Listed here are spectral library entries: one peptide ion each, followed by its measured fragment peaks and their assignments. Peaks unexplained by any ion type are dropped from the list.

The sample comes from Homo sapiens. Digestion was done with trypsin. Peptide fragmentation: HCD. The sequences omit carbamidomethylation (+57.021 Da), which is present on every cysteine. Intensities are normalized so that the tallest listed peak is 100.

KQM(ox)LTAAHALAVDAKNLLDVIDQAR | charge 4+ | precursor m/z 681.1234
110.072 = 49.7 (imm. H); 120.081 = 65.9 (b2-H2O²⁺); 175.119 = 19.6 (y1); 200.139 = 21.6 (int AK); 374.214 = 26.6 (y3)
449.234 = 69.9 (b8²⁺); 484.753 = 76.8 (b9²⁺); 489.241 = 33.2 (y4); 541.295 = 33.3 (b10²⁺); 576.814 = 41.2 (b11²⁺)
598.328 = 20.6 (b17³⁺); 602.326 = 51.2 (y5); 626.347 = 17.0 (b12²⁺); 674.361 = 16.5 (b19³⁺); 676.867 = 27.6 (p-NH3⁴⁺)
677.121 = 22.3 (p-NH3⁴⁺ M+1); 678.386 = 21.2 (y12²⁺); 683.863 = 33.9 (b13²⁺); 701.396 = 42.7 (y6); 719.382 = 30.6 (b14²⁺)
760.404 = 30.0 (b7); 783.429 = 21.3 (b15²⁺); 785.439 = 14.7 (y14²⁺); 816.421 = 100.0 (y7); 820.951 = 26.2 (y15²⁺)
877.494 = 30.9 (y16²⁺); 913.015 = 28.5 (y17²⁺); 929.506 = 65.0 (y8); 1042.587 = 23.7 (y9); 1156.628 = 23.0 (y10)
Estimated probability: 0.99